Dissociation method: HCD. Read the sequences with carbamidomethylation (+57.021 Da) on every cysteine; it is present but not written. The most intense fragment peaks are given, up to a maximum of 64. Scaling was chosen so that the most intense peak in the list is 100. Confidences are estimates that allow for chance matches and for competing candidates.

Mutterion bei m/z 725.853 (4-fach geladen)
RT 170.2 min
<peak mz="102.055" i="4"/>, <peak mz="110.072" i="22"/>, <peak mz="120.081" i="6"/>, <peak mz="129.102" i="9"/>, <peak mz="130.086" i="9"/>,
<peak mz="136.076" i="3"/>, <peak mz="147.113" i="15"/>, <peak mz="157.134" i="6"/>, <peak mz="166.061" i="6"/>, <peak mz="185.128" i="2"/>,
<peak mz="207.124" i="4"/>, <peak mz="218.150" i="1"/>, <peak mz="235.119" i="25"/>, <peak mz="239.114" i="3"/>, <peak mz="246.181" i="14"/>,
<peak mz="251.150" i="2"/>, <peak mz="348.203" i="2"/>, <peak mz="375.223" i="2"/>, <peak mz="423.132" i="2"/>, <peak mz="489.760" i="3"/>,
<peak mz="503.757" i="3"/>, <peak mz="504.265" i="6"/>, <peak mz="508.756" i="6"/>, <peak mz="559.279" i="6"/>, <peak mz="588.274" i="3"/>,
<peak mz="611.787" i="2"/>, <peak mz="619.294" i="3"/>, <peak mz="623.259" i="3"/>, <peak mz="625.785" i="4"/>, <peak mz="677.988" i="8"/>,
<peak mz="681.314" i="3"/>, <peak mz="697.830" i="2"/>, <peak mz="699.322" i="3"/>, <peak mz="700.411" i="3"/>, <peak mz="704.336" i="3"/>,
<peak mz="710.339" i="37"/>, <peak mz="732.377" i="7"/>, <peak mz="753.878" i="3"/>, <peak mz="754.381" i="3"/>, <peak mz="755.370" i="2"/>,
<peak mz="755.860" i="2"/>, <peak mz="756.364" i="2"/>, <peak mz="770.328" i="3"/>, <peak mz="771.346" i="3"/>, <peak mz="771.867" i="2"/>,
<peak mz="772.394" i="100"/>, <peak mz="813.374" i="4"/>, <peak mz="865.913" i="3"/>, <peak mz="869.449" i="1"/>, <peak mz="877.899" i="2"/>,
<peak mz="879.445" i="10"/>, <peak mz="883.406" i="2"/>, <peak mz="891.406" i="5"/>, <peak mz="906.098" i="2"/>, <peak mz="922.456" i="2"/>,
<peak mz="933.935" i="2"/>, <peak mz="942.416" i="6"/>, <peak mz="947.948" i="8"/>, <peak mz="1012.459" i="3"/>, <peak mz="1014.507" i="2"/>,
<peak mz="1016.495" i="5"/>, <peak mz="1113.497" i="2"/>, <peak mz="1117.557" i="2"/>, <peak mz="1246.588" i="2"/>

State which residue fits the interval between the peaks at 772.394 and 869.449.
Observed 97.055, residue mass 97.053, matched to proline (P).

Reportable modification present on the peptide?
The answer is no.

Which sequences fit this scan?
#1 ALGSARTDPHLCDFLETHFLDEEVK (99%)

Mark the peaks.
b8	772.394
y17 3+	710.339
internal-PH	235.119
H immonium	110.072
y1	147.113
y2	246.181
y7	879.445
y1-H2O	129.102
y1-NH3	130.086
y16 3+	677.988
y15 2+	947.948
y6	732.377
F immonium	120.081
a2	157.134
y9 2+	559.279
y4	504.265
y8 2+	508.756
y8	1016.495
y14 2+	891.406
E immonium	102.055
internal-PH-CO	207.124
b10 2+	503.757
b8-H2O	754.381
internal-PHLCD	623.259
y5	619.294
y12 2+	753.878
internal-PHLCDF	770.328
internal-TH	239.114
y9	1117.557
b13 2+	697.830
internal-PHL	348.203
internal-HL	251.150
b2	185.128
b8-NH3	755.370
y10	1246.588
b17-H2O 2+	933.935
internal-CDF	423.132
y23 3+	906.098
y3	375.223
b9	869.449

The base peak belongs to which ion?
Peak at m/z 772.394, assigned b8: the first 8 residues (ALGSARTD), charge 1+.